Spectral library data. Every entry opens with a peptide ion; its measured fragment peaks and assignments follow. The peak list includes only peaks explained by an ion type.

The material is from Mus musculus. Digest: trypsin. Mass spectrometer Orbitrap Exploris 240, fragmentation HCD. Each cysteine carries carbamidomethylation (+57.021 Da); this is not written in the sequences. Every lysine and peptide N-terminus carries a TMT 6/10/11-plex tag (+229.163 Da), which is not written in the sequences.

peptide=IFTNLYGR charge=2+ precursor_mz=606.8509
230.170=100.0 (cleaved tag)
136.076=77.1 (immonium Y)
120.081=64.4 (immonium F)
175.119=42.5 (y1)
705.413=34.6 (b4)
870.447=22.9 (y7)
818.495=18.5 (b5)
343.254=17.5 (b1)
158.092=14.2 (y1-NH3)
591.365=12.9 (b3)
315.259=12.2 (a1)
112.087=11.8 (immonium R-NH3)
490.321=11.2 (b2)
215.114=8.2 (y2-NH3)
677.418=6.1 (a4)
378.177=6.0 (y3-NH3)
790.503=5.9 (a5)
Conf.: almost certain, 99%

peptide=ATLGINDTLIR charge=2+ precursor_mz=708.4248
502.334=100.0 (y4)
230.170=91.3 (cleaved tag)
175.119=65.6 (y1)
914.514=61.0 (b7)
572.360=43.3 (b4)
1115.641=32.7 (y10)
685.442=28.3 (b5)
301.207=28.3 (b1)
1015.558=27.6 (b8)
901.510=26.4 (y8)
402.255=26.4 (b2)
273.212=22.3 (a1)
515.339=18.0 (b3)
1014.595=17.9 (y9)
1128.645=15.8 (b9)
799.489=15.0 (b6)
271.176=14.1 (y2-NH3)
699.419=12.6 (parent-H2O++)
997.550=11.3 (b8-H2O)
731.405=8.3 (y6)
230.077=8.1 (int(ND))
487.344=8.1 (a3)
158.092=8.1 (y1-NH3)
657.454=7.6 (a5)
374.260=6.5 (a2)
288.202=5.6 (y2)
844.488=5.3 (y7)
112.087=5.2 (immonium R-NH3)
617.361=5.1 (y5)
896.505=5.0 (b7-H2O)
215.139=4.8 (int(TL))
401.286=4.8 (y3)
Conf.: almost certain, 99%

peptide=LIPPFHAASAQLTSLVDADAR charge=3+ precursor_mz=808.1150
110.071=100.0 (immonium H)
797.511=63.3 (b5)
456.338=57.5 (b2)
246.156=46.2 (y2)
467.788=36.7 (b6++)
503.307=26.3 (b7++)
947.477=18.0 (y9)
538.826=15.9 (b8++)
343.254=15.2 (b1)
432.219=15.1 (y4)
573.336=14.9 (b9-H2O++)
769.516=12.5 (a5)
1346.688=11.4 (y13)
1417.726=11.2 (y14)
1060.562=10.8 (y10)
846.431=9.9 (y8)
608.854=8.9 (b10-H2O++)
175.119=8.7 (y1)
1188.621=8.1 (y11)
230.170=7.6 (cleaved tag)
582.341=7.4 (b9++)
1259.658=7.1 (y12)
1488.765=6.9 (y15)
681.889=6.2 (b11++)
209.103=5.9 (int(HA))
1171.597=4.2 (y11-NH3)
120.081=4.1 (immonium F)
547.246=4.1 (y5)
646.314=3.7 (y6)
428.343=3.6 (a2)
759.398=3.6 (y7)
315.259=3.5 (a1)
553.390=3.3 (b3)
342.181=3.2 (int(PPF))
934.568=2.7 (b6)
479.239=2.7 (int(PPFH))
181.108=2.5 (int(HA-CO))
158.092=2.5 (y1-NH3)
617.861=2.3 (b10++)
229.129=2.3 (y2-NH3)
1400.707=2.1 (y14-NH3)
Conf.: almost certain, 99%

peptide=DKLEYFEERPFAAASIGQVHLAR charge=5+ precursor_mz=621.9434
496.298=100.0 (y4)
738.392=94.9 (b15+++)
780.446=68.6 (y7)
110.071=57.0 (immonium H)
709.381=55.6 (b14+++)
248.653=55.0 (y4++)
359.240=50.8 (y3)
685.702=45.9 (b13+++)
595.367=44.9 (y5)
175.119=41.7 (y1)
795.095=39.6 (b17+++)
472.794=37.5 (b4++)
1107.084=31.9 (b15++)
662.024=26.7 (b12+++)
692.381=21.0 (b7++)
246.156=17.6 (y2)
763.421=16.7 (y7-NH3)
554.325=15.9 (b5++)
1192.139=15.5 (b17++)
390.727=14.9 (y7++)
837.780=14.4 (b18+++)
1063.569=14.1 (b14++)
723.429=13.9 (y6)
230.170=12.9 (cleaved tag)
557.305=12.9 (b9+++ M+1)
627.860=12.2 (b6++)
251.150=11.9 (int(HL))
298.187=11.7 (y5++)
556.971=11.3 (b9+++)
186.087=11.3 (int(GQ))
1028.049=11.0 (b13++)
479.271=10.6 (y4-NH3)
1098.080=10.4 (b15-H2O++)
120.081=9.6 (immonium F)
136.076=9.0 (immonium Y)
776.087=8.9 (b16+++)
353.702=8.6 (y6-NH3++)
826.439=8.5 (b9-NH3++)
618.541=7.2 (parent-NH3^5)
618.740=7.1 (parent-NH3^5 M+1)
345.197=6.6 (b1)
Conf.: almost certain, 99%

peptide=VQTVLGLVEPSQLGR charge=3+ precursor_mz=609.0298
657.368=100.0 (y6)
827.518=85.2 (b6)
230.170=43.5 (cleaved tag)
657.413=43.4 (b4)
558.344=35.8 (b3)
786.409=31.5 (y7)
940.602=25.2 (b7)
885.477=21.7 (y8)
560.314=17.6 (y5)
457.296=15.4 (b2)
1055.582=11.1 (y10)
175.119=9.1 (y1)
768.400=8.5 (y7-H2O)
329.189=8.2 (y6++)
629.418=8.0 (a4)
912.608=7.2 (a7)
329.239=6.6 (b1)
232.140=6.3 (y2)
Conf.: almost certain, 99%